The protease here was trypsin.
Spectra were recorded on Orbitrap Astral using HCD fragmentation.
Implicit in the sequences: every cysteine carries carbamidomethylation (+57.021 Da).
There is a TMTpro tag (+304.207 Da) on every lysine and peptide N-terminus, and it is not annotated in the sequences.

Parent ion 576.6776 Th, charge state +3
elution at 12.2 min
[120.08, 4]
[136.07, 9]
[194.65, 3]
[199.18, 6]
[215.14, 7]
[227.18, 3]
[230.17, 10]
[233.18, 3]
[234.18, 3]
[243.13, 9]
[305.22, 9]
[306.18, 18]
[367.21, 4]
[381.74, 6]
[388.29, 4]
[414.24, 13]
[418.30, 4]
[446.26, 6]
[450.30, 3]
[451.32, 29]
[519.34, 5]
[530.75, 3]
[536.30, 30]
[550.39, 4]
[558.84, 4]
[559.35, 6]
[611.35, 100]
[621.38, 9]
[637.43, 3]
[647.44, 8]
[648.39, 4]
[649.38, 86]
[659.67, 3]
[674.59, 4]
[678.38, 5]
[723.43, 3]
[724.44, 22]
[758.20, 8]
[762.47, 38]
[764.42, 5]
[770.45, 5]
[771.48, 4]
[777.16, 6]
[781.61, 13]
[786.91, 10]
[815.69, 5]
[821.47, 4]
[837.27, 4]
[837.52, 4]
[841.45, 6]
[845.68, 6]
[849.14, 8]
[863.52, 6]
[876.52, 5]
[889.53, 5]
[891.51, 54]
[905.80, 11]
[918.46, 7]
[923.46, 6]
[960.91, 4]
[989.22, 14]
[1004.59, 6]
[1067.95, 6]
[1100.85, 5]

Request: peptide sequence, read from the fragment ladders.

The 3+ precursor ion, m/z 576.6776, has neutral mass 1727.011 Da.

The y ions, taken from the C-terminus, build up from water plus a proton (19.018):
y1 451.32: +432.30 = K(+304.21)
y2 611.35: +160.03 = C(+57.02)
y3 724.44: +113.09 = L/I
y4 837.52: +113.08 = L/I
Intact peptide (MH+) less the final y ion: 890.50 = an unresolved gap

b-ion ladder, read starting at the N-terminus, from a single proton (1.007):
b(n) 536.30: +535.29 = tentatively A + C(+57.02), after taking off the terminal +304.21, order unknown
b(n) 649.38: +113.08 = L/I
b(n) 762.47: +113.09 = L/I
b(n) 891.51: +129.04 = E
b(n) 1004.59: +113.08 = L/I
The gap from the last b ion to the whole peptide (MH+, less water) is 705.42, which corresponds to an unresolved gap

From these steps alone: {535.29}LLELLCK. Leu and Ile weigh the same, so both are written L.

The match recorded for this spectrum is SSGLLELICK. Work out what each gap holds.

535.29 Da is [TMTpro]-SSG, whose residues add up to 535.293.
Whole peptide: calculated 1727.015 Da, measured 1727.011.

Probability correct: 0.99
Assigned peaks: [(451.32, "y1+"), (611.35, "y2+"), (306.18, "y2++"), (724.44, "y3+"), (837.52, "y4+"), (536.30, "b3+"), (649.38, "b4+"), (762.47, "b5+"), (891.51, "b6+"), (1004.59, "b7+"), (621.38, "a4+"), (199.18, "internal LL-CO"), (215.14, "internal LE-CO"), (227.18, "internal LL"), (243.13, "internal LE"), (305.22, "cleaved tag")]